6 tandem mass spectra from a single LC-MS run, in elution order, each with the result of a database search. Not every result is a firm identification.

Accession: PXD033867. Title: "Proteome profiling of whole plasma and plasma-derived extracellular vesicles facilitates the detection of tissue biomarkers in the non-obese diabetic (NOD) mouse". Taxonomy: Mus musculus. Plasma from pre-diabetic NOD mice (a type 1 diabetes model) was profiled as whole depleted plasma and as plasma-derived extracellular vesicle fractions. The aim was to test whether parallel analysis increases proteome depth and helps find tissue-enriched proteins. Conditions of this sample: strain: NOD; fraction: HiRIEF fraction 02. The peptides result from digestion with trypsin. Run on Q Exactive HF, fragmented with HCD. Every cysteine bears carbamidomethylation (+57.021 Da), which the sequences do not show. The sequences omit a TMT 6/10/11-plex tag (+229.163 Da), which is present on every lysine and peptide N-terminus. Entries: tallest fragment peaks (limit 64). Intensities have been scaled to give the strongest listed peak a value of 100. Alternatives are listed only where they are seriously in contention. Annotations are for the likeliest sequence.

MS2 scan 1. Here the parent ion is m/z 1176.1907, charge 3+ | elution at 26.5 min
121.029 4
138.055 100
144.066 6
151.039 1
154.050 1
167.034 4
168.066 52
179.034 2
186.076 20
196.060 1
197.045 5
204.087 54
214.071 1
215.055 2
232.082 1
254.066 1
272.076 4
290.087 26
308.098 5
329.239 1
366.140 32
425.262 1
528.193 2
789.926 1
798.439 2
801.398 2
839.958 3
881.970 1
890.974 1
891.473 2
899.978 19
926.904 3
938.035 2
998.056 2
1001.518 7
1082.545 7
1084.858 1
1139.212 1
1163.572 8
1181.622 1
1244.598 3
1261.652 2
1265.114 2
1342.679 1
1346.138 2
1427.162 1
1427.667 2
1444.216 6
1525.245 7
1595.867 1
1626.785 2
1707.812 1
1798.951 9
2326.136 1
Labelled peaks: nothing assigned
Best hit: unassigned
Measured neutral mass: 3525.550 Da

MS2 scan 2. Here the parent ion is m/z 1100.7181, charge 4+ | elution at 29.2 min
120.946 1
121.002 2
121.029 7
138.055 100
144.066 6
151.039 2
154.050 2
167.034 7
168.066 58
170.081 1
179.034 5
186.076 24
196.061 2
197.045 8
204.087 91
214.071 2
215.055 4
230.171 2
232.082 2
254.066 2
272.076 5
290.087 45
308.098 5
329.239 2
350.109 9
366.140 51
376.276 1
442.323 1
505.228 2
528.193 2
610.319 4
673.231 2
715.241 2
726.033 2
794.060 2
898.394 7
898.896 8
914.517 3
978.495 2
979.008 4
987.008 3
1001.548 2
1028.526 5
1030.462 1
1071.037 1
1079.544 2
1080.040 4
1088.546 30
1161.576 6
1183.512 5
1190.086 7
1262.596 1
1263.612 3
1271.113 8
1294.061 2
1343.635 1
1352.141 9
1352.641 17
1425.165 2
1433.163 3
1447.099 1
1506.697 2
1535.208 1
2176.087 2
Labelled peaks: b1 +V 329.239; b2 +L 442.323; b6 914.517; b7 +S 1001.548; ox HexNAc fragment 138.055; ox HexNAc fragment 144.066; ox HexNAc-2H2O 168.066; ox HexNAc-H2O 186.076; ox HexNAc 204.087; ox HexHexNAc 366.140; ox Hex2HexNAc 528.193; Y1^3 726.033; Y0^2 987.008; Y1^2 1088.546; Y1+Fuc^2 1161.576; Y2^2 1190.086; Y3^2 1271.113; Y4^2 1352.141; Y5^2 1433.163; Y1 2176.087; whole tag 230.171; Y4^2 iso1 1352.641
Best hit: VLTNQESPYQNHTGR with an N-glycan of about 2425 Da, composition not settled, taking the precursor as the M+2 isotope peak - highly likely, 90%
Measured neutral mass: 4398.843 Da

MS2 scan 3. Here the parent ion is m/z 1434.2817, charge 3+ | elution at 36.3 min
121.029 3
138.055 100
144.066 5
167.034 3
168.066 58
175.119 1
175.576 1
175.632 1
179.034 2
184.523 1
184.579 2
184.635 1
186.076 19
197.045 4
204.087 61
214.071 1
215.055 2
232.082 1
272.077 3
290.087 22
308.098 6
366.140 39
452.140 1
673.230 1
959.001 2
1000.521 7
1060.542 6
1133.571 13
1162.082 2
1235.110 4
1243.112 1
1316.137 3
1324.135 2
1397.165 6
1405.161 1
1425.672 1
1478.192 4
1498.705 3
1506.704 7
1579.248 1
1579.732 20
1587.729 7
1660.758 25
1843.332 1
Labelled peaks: nothing assigned
Best hit: unidentified
Measured neutral mass: 4299.823 Da

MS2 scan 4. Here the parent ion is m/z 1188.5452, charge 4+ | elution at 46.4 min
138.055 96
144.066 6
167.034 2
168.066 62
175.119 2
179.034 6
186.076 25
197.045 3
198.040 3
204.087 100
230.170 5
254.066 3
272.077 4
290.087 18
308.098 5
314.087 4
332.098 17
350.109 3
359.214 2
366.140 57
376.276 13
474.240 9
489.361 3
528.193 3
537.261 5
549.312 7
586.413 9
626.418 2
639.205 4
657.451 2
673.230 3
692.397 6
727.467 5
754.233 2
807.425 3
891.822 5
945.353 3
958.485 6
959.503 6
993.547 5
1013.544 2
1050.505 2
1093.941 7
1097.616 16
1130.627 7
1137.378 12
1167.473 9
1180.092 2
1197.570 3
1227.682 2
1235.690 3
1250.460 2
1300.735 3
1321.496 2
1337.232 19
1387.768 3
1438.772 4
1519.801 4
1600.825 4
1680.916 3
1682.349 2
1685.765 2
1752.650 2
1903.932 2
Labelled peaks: y1 +K 376.276; y2 +L 489.361; y3 +H 626.418; y4 +T 727.467; y8 1097.616; y8^2 549.312; y14 1680.916; ox HexNAc fragment 138.055; ox HexNAc fragment 144.066; ox HexNAc-2H2O 168.066; ox HexNAc-H2O 186.076; ox HexNAc 204.087; ox HexHexNAc 366.140; ox Hex2HexNAc 528.193; Y1^3 891.822; Y0^2 1235.690; Y1^2 1337.232; Y2^2 1438.772; Y3^2 1519.801; Y4^2 1600.825; whole tag 230.170
Best hit: VNLSFPSAQSLPASDTHLK with an N-glycan of about 2279 Da, composition not settled, taking the precursor as the M+2 isotope peak - highly likely, 90%
Measured neutral mass: 4750.152 Da

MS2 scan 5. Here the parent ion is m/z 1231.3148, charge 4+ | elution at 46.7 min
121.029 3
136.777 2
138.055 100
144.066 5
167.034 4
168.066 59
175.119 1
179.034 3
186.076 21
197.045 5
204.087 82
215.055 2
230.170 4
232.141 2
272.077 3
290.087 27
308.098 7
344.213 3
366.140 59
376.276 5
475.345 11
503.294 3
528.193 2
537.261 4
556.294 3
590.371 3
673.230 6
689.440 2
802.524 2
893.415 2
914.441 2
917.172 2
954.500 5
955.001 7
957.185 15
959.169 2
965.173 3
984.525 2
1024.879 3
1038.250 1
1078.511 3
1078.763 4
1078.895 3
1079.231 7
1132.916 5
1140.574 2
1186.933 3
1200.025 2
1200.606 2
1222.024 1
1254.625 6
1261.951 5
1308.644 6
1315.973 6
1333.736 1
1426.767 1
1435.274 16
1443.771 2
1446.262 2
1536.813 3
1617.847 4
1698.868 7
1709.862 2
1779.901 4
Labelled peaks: y1 +K 376.276; y2 +V 475.345; y3 +D 590.371; y4 +V 689.440; y5 +I 802.524; ox HexNAc fragment 138.055; ox HexNAc fragment 144.066; ox HexNAc-2H2O 168.066; ox HexNAc-H2O 186.076; ox HexNAc 204.087; ox NeuGc-H2O 290.087; ox NeuGc 308.098; ox HexHexNAc 366.140; ox Hex2HexNAc 528.193; Y1^3 957.185; Y2^3 1024.879; Y3^3 1078.895; Y4^3 1132.916; Y5^3 1186.933; Y0^2 1333.736; Y1^2 1435.274; Y2^2 1536.813; Y3^2 1617.847; Y4^2 1698.868; Y5^2 1779.901; whole tag 230.170; Y3^3 iso1 1079.231
Best hit: IN[+2253.7776]VSYTGERPSSNMVIVDVK via the M+2 peak - highly likely, 90%
Source protein: Pregnancy zone protein (Pzp, Q61838)
Measured neutral mass: 4921.230 Da (M+2 peak)

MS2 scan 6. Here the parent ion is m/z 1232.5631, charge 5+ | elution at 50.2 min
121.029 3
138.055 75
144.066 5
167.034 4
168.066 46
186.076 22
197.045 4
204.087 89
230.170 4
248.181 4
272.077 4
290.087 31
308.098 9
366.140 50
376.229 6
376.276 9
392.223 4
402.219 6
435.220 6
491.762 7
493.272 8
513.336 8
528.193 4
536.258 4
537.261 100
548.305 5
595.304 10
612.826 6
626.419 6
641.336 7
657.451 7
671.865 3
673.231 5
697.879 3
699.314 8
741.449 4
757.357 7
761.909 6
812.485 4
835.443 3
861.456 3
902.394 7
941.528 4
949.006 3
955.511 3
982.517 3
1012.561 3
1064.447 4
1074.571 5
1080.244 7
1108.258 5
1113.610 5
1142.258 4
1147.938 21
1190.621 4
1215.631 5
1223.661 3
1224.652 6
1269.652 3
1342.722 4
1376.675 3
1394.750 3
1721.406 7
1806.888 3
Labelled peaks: y1 +K 376.276; y2 +H 513.336; y3 +I 626.419; y4 +D 741.449; y5 +A 812.485; y6 +E 941.528; y7 +A 1012.561; y8 +T 1113.610; y10 +TQ 1342.722; y10^2 671.865; b2 +GD 402.219; b6^2 435.220; b7 +I 982.517; b7^2 491.762; b8^2 +L 548.305; b9 +E 1224.652; b9^2 612.826; b10^2 +G 641.336; b11 +L 1394.750; b11^2 697.879; b12^2 +Q 761.909; b13^2 +F 835.443; b15^2 +NL 949.006; y9-18 1223.661; ox HexNAc fragment 138.055; ox HexNAc fragment 144.066; ox HexNAc-2H2O 168.066; ox HexNAc-H2O 186.076; ox HexNAc 204.087; ox HexHexNAc 366.140; ox Hex2HexNAc 528.193; Y0^3 1080.244; Y1^3 1147.938; Y2^3 1215.631; Y3^3 1269.652; Y1^2 1721.406; whole tag 230.170
Best hit: GDTHTQILEGLQFNLTQTAEADIHK, glycosylated (about 2920 Da of glycan, composition uncertain) - highly likely, 90%
Measured neutral mass: 6157.779 Da